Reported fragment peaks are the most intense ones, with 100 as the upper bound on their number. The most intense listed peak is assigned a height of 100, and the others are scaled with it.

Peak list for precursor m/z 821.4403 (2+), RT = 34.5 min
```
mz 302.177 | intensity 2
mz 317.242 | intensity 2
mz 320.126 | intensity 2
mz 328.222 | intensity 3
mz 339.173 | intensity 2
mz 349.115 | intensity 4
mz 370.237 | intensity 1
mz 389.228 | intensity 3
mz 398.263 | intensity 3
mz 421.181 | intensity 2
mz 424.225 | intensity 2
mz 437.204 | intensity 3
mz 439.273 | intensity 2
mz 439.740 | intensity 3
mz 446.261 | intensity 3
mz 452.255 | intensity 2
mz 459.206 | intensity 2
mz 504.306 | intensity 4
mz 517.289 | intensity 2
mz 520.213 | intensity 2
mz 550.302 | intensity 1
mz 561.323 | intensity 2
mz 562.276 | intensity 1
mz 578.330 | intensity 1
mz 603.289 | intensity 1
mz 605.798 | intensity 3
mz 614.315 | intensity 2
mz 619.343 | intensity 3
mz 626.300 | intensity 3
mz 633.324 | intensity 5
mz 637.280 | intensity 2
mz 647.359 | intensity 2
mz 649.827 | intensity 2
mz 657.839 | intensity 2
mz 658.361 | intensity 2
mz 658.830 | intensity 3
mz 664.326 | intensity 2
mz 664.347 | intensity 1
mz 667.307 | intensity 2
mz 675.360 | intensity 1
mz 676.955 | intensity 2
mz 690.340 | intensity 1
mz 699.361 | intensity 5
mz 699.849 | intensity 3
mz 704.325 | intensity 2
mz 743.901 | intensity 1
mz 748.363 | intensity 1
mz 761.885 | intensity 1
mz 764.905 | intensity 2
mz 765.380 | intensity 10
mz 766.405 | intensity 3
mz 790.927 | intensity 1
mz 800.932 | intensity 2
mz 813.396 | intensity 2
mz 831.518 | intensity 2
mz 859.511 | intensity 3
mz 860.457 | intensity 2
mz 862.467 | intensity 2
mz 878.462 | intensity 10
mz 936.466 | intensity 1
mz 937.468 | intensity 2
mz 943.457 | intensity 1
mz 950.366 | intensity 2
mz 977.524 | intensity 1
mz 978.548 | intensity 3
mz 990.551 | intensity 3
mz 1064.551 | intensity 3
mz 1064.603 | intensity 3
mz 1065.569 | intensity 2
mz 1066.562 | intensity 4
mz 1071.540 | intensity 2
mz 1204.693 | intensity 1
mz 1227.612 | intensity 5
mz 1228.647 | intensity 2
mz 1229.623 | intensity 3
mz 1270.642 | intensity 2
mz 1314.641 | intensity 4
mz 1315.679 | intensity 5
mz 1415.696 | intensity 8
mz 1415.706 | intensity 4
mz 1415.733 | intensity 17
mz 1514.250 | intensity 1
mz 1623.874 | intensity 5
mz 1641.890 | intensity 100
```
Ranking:
#1 LLTSYSVLTC(+57.02)SNRK (confidence 0.99)
Mods: carbamidomethylation on C10
Calculated mass: 1640.8556 Da
Precursor mass error: +6.4 ppm
Cleavages seen: 9 of 13
Order not fixed by the main ion series: C10-K14
Assignments: b(3) = 328.222, y(7)(2+) = 439.740, b(5) = 578.330, y(10)-NH3(2+) = 605.798, y(10)(2+) = 614.315, y(11)(2+) = 657.839, y(5) = 664.326, y(12)-H2O(2+) = 699.361, y(12)-NH3(2+) = 699.849, y(13)(2+) = 764.905, y(6) = 765.380, b(8)-H2O = 859.511, y(7)-H2O = 860.457, y(7) = 878.462, y(8) = 977.524, b(9) = 978.548, y(9) = 1064.551, y(10) = 1227.612, y(11) = 1314.641, y(12) = 1415.696

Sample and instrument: Biological source: Arabidopsis thaliana. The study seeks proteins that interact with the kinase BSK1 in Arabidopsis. Experimental condition: material: seedlings; time: 10 days; extract: anti-GFP immunoprecipitation. Protease: trypsin. How were the spectra acquired? On timsTOF Pro, using CID.